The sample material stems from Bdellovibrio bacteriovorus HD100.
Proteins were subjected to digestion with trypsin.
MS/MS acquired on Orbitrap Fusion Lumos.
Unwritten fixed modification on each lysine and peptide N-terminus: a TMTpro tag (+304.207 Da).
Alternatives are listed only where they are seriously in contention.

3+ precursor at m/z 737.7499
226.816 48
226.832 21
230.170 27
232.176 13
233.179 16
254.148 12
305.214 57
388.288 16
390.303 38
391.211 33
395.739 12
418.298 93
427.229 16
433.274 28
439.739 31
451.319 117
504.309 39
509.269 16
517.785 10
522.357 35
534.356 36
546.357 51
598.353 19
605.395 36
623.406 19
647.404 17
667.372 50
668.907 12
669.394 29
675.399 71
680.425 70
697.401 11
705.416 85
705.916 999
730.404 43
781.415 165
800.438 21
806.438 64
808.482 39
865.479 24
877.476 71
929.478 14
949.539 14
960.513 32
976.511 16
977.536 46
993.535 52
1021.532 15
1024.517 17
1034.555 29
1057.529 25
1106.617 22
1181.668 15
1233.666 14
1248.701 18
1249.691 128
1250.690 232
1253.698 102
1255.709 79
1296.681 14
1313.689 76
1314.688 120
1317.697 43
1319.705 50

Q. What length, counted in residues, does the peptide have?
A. 16 amino acid residues.

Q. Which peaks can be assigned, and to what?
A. 305.214 is tag ion, 395.739 is y5-H2O^2, 433.274 is b1, 451.319 is y1, 504.309 is b2, 522.357 is y2, 605.395 is y3-H2O, 623.406 is y3, 667.372 is b3, 680.425 is y4, 781.415 is b4, 808.482 is y5, 949.539 is a6, 960.513 is b6-NH3, 977.536 is b6, 1034.555 is b7

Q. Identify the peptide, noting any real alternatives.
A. QAYNPVGVGNVQGTAK
Confidence: firm, 99%
Other candidates: none in contention
Likely also present: LQEMAM[Oxidation]K/2 at m/z 737.92, with 546.357 is b2, 598.353 is y2, 669.394 is y3, 675.399 is b3, 806.438 is b4, 877.476 is b5, 929.478 is y5, 1024.517 is b6, 1057.529 is y6